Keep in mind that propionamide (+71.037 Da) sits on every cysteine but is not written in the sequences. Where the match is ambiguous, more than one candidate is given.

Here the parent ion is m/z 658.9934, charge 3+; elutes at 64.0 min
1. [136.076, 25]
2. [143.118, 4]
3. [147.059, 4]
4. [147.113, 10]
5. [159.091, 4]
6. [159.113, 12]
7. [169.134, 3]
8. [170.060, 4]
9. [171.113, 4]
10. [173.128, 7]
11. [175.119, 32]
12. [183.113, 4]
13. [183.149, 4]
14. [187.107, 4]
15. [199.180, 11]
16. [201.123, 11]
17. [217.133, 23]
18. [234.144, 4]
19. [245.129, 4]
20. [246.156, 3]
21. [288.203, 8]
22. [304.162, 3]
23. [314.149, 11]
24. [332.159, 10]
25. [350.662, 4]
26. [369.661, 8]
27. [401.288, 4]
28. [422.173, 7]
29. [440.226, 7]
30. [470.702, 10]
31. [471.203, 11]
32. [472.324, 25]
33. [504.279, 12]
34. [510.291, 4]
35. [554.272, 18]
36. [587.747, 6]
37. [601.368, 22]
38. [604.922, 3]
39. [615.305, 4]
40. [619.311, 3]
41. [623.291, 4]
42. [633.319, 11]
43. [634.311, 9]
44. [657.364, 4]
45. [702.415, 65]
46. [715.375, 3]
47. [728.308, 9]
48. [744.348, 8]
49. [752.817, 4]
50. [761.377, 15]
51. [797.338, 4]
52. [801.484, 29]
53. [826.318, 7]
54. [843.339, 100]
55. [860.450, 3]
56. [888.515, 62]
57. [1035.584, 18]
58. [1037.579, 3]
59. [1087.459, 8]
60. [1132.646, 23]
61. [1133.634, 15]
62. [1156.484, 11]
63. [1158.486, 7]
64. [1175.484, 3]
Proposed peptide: RPS[Formyl]ANCDPFSVTEALIR
Posterior probability: 75%
Other possibilities: [Formyl]-RPSANCDPFSVTEALIR (5%)
Taxon: Homo sapiens | Precursor neutral mass: 1973.958 Da
What each peak is for the first candidate: [(843.34, "b7"), (702.42, "y6"), (888.52, "y8"), (175.12, "y1"), (801.48, "y7"), (472.32, "y4"), (217.13, "int. PF-CO"), (1132.65, "y10"), (601.37, "y5"), (554.27, "b5"), (1035.58, "y9"), (159.11, "int. SV-CO"), (314.15, "int. PFS-H2O"), (201.12, "int. VT"), (1156.48, "b10-H2O"), (471.20, "b8++ isotope"), (332.16, "int. PFS"), (470.70, "b8++"), (728.31, "b6"), (1087.46, "b9"), (288.20, "y2"), (826.32, "b7-NH3"), (173.13, "int. VT-CO"), (440.23, "b4"), (422.17, "b7++"), (587.75, "b10++"), (187.11, "int. SV"), (401.29, "y3"), (183.11, "int. VT-H2O"), (245.13, "int. PF")]

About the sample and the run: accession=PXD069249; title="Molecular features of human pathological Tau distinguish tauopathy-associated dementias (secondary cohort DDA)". The origin of the sample is Homo sapiens. Pathological Tau was isolated from post-mortem brain tissue of people with different tauopathies to find disease-specific molecular features. This subset compares progressive supranuclear palsy, corticobasal degeneration and Pick's disease in one brain region (Brodmann area 39). The digestion used trypsin. Instrument and fragmentation method: Q Exactive HF, HCD.